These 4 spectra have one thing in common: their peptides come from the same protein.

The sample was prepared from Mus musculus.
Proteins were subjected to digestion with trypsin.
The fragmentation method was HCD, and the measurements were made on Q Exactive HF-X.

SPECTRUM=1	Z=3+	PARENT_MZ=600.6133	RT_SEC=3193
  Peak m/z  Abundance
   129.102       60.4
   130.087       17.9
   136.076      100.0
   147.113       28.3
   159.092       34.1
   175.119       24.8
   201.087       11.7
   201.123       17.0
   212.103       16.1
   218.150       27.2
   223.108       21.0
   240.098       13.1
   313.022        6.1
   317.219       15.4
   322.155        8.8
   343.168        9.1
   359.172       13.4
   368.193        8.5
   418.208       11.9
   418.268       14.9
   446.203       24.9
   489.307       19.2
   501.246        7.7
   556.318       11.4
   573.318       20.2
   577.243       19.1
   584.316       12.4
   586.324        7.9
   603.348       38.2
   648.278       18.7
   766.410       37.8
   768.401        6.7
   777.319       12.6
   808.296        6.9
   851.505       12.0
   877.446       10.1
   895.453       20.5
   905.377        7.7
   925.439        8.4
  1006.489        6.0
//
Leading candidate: SPNFMAEQEYNATVAK
ID confidence: 99%
Not ruled out: none in contention
Ion assignments: 129.10 = y1-H2O; 130.09 = y1-NH3; 136.08 = immonium Y; 147.11 = y1; 201.09 = int AE; 201.12 = y2-NH3; 212.10 = int PN; 218.15 = y2; 317.22 = y3; 359.17 = int PNF; 418.21 = a4; 418.27 = y4; 446.20 = b4; 489.31 = y5; 577.24 = b5; 586.32 = y6-NH3; 603.35 = y6; 648.28 = b6; 766.41 = y7; 777.32 = b7; 877.45 = y8-H2O; 895.45 = y8; 905.38 = b8; 1006.49 = y9-NH3

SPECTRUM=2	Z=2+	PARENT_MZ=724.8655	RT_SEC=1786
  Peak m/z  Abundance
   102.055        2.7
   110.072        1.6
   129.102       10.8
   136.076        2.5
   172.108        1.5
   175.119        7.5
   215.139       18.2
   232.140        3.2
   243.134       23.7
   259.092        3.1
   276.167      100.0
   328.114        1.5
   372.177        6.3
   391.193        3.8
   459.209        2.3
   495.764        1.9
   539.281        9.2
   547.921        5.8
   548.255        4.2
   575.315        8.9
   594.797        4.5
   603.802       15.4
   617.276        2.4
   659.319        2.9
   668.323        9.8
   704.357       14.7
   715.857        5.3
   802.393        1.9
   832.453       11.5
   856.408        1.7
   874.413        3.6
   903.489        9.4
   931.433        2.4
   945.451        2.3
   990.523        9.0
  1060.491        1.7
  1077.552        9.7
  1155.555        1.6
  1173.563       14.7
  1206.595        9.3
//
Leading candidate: LEESSAKEALDTR
ID confidence: 99%
Not ruled out: none in contention
Ion assignments: 102.06 = immonium E; 175.12 = y1; 215.14 = a2; 243.13 = b2; 259.09 = int EE; 276.17 = y2; 372.18 = b3; 391.19 = y3; 459.21 = b4; 495.76 = y9++; 539.28 = y10++; 575.32 = y5; 594.80 = y11-H2O++; 603.80 = y11++; 617.28 = b6; 659.32 = y12-H2O++; 668.32 = y12++; 704.36 = y6; 715.86 = precursor-H2O++; 832.45 = y7; 856.41 = b8-H2O; 874.41 = b8; 903.49 = y8; 945.45 = b9; 990.52 = y9; 1077.55 = y10; 1155.56 = b11-H2O; 1173.56 = b11; 1206.60 = y11

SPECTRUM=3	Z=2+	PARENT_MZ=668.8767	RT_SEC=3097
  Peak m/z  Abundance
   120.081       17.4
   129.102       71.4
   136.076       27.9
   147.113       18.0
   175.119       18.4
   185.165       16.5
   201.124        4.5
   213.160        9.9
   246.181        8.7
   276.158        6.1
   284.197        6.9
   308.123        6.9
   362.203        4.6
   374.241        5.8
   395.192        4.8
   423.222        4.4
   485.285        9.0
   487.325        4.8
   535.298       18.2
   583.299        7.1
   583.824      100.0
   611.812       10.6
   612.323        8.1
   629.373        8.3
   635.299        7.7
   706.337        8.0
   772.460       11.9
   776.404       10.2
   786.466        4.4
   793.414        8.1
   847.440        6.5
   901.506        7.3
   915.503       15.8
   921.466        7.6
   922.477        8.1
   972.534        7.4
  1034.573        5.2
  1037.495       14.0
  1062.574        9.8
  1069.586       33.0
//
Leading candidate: LGPPAEGEVIQVK
ID confidence: 99%
Not ruled out: none in contention
Ion assignments: 129.10 = y1-H2O; 147.11 = y1; 246.18 = y2; 374.24 = y3; 395.19 = int PPAE; 487.33 = y4; 535.30 = y10++; 583.82 = y11++; 772.46 = y7; 901.51 = y8; 972.53 = y9; 1069.59 = y10

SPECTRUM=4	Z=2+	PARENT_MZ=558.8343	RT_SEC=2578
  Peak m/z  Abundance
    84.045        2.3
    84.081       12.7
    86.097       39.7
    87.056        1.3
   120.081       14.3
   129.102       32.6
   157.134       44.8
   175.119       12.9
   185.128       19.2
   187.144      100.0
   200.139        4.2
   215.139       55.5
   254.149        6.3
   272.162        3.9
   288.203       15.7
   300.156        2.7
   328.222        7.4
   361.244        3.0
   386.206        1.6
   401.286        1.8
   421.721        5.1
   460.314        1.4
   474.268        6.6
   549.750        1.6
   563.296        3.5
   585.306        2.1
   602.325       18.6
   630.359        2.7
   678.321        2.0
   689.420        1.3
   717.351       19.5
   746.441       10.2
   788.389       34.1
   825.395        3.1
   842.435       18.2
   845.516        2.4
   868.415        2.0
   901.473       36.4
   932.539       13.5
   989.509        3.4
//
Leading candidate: AISVGQTVITK
ID confidence: 99%
Not ruled out: none in contention
Ion assignments: 84.05 = immonium Q-NH3; 84.08 = immonium K-NH3; 86.10 = immonium L/I; 129.10 = y1-H2O; 157.13 = a2; 185.13 = b2; 254.15 = b3-H2O; 272.16 = b3; 361.24 = y3; 386.21 = int VGQT; 460.31 = y4; 689.42 = y6; 746.44 = y7; 845.52 = y8; 932.54 = y9
Probably co-isolated: KFPDNDLLR (2+, m/z 559.30): 175.12 = y1; 288.20 = y2; 401.29 = y3; 630.36 = y5; 842.44 = y7; 989.51 = y8

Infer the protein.
Lysine-specific demethylase 4C (Kdm4c, Q8VCD7).

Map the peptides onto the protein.
LEESSAKEALDTR (424-436), SPNFMAEQEYNATVAK (623-638), AISVGQTVITK (876-886), LGPPAEGEVIQVK (932-944).

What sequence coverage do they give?
5% (53 of 1054 residues).